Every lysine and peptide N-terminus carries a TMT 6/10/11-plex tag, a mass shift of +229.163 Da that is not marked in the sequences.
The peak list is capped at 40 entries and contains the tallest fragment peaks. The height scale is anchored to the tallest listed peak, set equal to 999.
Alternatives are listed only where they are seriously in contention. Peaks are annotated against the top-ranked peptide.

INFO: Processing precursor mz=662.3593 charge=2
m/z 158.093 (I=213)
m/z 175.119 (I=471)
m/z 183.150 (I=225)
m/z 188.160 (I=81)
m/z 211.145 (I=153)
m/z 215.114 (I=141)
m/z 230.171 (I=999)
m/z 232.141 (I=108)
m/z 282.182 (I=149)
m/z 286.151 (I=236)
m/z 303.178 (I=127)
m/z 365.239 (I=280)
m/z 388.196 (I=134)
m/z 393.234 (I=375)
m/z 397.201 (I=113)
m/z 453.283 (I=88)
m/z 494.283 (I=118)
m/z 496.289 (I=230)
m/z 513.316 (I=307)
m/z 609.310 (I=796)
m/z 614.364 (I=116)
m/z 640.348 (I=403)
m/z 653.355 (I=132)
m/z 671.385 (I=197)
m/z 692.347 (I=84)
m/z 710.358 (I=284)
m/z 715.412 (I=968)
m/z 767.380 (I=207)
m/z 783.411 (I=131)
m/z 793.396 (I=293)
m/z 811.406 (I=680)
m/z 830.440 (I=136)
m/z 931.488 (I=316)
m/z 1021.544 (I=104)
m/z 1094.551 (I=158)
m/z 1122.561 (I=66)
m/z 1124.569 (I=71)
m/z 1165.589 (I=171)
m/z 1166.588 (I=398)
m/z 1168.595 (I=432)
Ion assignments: y1 +R 175.119; y2 +G 232.141; y3 +A 303.178; y5 +PI 513.316; y6 +T 614.364; y7 +T 715.412; y8 +D 830.440; y9 +T 931.488; b1 +Y 393.234; b2 +T 494.283; b3 +D 609.310; b4 +T 710.358; b5 +T 811.406; b7 +PI 1021.544; y1-NH3 158.093; y2-NH3 215.114; y3-NH3 286.151; y5-NH3 496.289; b4-H2O 692.347; b5-H2O 793.396; a1 365.239; a5 783.411; parent-H2O^2+ 653.355; internal PI-CO 183.150; internal PI 211.145; internal PIA 282.182; whole tag 230.171
Peptide candidates:
#1 YTDTTPIAGR, 99%
Modifications: only the fixed ones; Precursor mass error: +0.5 ppm; Share of listed intensity explained: 76%; Bonds covered: 8 of 9; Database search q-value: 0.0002; Order not shown by the fragments: P6-I7

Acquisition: The material is from Drosophila melanogaster. Sample details: run type: fraction series; strain: w1118; material: thorax (skeletal muscle), male; mixed conditions: age 1 week and 8 weeks; fraction: 12. The peptides come from proteins digested with trypsin. MS2 spectra: HCD, acquired on Orbitrap Fusion.